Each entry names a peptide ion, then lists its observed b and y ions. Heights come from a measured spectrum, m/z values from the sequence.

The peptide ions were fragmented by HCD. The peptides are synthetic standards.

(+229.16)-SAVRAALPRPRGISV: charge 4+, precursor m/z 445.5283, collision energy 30
118.086 416 y1
205.118 520 y2
317.202 83 b1
322.208 354 b4(2+)
357.727 62 b5(2+)
384.579 958 b9(3+)
388.239 937 b2
393.245 229 b6(2+)
441.269 791 y8(2+)
449.787 812 b7(2+)
468.963 83 b11(3+)
487.308 312 b3
487.970 104 b12(3+)
488.304 229 y14(3+)
497.811 166 y9(2+)
498.314 104 b8(2+)
525.665 83 b13(3+)
533.330 354 y10(2+)
554.676 62 b14(3+)
568.849 999 y11(2+)
628.378 500 y6

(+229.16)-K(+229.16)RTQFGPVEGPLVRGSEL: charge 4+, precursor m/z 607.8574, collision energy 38
132.102 250 y1
294.218 30 b1(2+)
324.883 30 b4(3+)
372.268 20 b2(2+)
373.906 50 b5(3+)
392.913 969 b6(3+)
422.792 30 b3(2+)
425.264 839 b7(3+)
435.756 140 y8(2+)
458.287 270 b8(3+)
486.821 60 b4(2+)
501.301 220 b9(3+)
520.308 190 b10(3+)
560.356 60 b5(2+)
561.299 110 y5
587.428 10 b1
588.866 999 b6(2+)
637.393 160 b7(2+)
660.367 340 y6
675.411 40 b14(3+)
686.927 250 b8(2+)
694.418 40 b15(3+)
723.428 20 b16(3+)
751.448 250 b9(2+)
766.443 90 b17(3+)
773.452 220 y7
779.959 240 b10(2+)
870.504 200 y8
885.027 10 b12(2+)
927.526 230 y9
1056.568 110 y10
1155.637 20 y11

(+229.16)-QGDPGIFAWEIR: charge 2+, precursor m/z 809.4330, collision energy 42
175.119 400 y1
288.203 500 y2
358.229 240 b1
415.250 160 b2
417.246 40 y3
530.277 999 b3
603.325 50 y4
627.330 20 b4
674.362 40 y5
684.351 230 b5
797.435 230 b6
821.430 60 y6
934.515 10 y7
944.504 80 b7
991.536 30 y8
1015.541 90 b8
1088.589 869 y9
1201.620 10 b9
1260.637 10 y11

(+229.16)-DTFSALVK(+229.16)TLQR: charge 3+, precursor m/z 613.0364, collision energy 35
175.119 999 y1
303.178 70 y2
345.197 420 b1
416.262 80 y3
437.787 80 y5(2+)
446.245 180 b2
487.321 110 y6(2+)
517.309 150 y4
543.863 100 y7(2+)
579.382 100 y8(2+)
593.313 140 b3
622.898 150 y9(2+)
660.900 589 b8(2+)
680.345 220 b4
696.432 110 y10(2+)
711.424 310 b9(2+)
746.956 430 y11(2+)
751.382 450 b5
767.966 240 b10(2+)
831.995 579 b11(2+)
864.466 230 b6
874.567 150 y5
963.535 50 b7
973.636 50 y6
1086.720 30 y7

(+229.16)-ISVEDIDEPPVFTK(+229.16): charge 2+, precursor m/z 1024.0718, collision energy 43
343.254 969 b1
376.276 609 y1
430.286 999 b2
477.323 509 y2
529.355 310 b3
624.392 529 y3
658.397 300 b4
723.460 70 y4
773.424 999 b5
820.513 260 y5
886.508 110 b6
917.566 470 y6
1001.535 509 b7
1046.608 40 y7
1130.578 210 b8
1161.635 30 y8
1227.631 20 b9
1274.719 20 y9

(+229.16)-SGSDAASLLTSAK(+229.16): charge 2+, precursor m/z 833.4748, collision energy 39
317.202 180 b1
374.224 90 b2
376.276 450 y1
447.313 270 y2
461.256 90 b3
534.345 340 y3
576.283 999 b4
635.393 350 y4
647.320 300 b5
718.357 350 b6
748.477 210 y5
805.389 470 b7
861.561 110 y6
918.473 260 b8
948.593 120 y7
1019.630 50 y8
1031.557 190 b9
1090.667 120 y9
1132.605 70 b10

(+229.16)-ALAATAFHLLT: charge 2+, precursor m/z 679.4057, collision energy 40
233.150 10 y2
301.207 120 b1
414.291 150 b2
483.293 20 y4
485.328 210 b3
506.793 250 b8(2+)
556.366 260 b4
563.335 20 b9(2+)
657.413 410 b5
728.450 999 b6
875.519 799 b7

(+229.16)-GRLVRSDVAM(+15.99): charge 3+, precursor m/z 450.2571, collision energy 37
166.053 242 y1
222.150 121 b2(2+)
237.090 61 y2
406.277 30 b5(2+)
449.793 61 b6(2+)
507.306 999 b7(2+)
556.841 182 b8(2+)
592.359 151 b9(2+)

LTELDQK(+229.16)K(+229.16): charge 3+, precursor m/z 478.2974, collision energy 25
215.139 189 b2
344.182 81 b3
367.270 135 y2(2+)
376.276 270 y1
431.300 216 y3(2+)
457.266 81 b4
488.813 567 y4(2+)
545.355 540 y5(2+)
609.877 999 y6(2+)
660.400 405 y7(2+)

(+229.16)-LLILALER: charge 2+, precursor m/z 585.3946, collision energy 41
175.119 999 y1
304.162 60 y2
343.254 509 b1
417.246 40 y3
456.338 569 b2
488.283 100 y4
569.422 719 b3
601.367 170 y5
682.506 659 b4
714.451 200 y6
753.544 649 b5
827.535 360 y7
866.628 90 b6

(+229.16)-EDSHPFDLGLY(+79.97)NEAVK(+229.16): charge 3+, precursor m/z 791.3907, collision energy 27
349.669 100 b4(2+)
376.276 609 y1
398.195 40 b5(2+)
471.730 240 b6(2+)
474.240 210 b2
475.344 380 y2
529.243 999 b7(2+)
546.381 539 y3
561.272 50 b3
573.294 40 y7(2+)
585.785 609 b8(2+)
601.805 40 y8(2+)
614.296 849 b9(2+)
658.347 120 y9(2+)
670.838 509 b10(2+)
675.424 220 y4
698.331 699 b4
789.467 360 y5
792.353 529 b11(2+)
837.921 559 y12(2+)
849.374 230 b12(2+)
913.895 430 b13(2+)
942.452 50 b6
949.414 280 b14(2+)
998.948 170 b15(2+)
1032.496 290 y6
1057.479 100 b7
1145.581 90 y7
1170.563 60 b8
1202.602 290 y8
1227.584 30 b9
1315.686 70 y9
1430.713 60 y10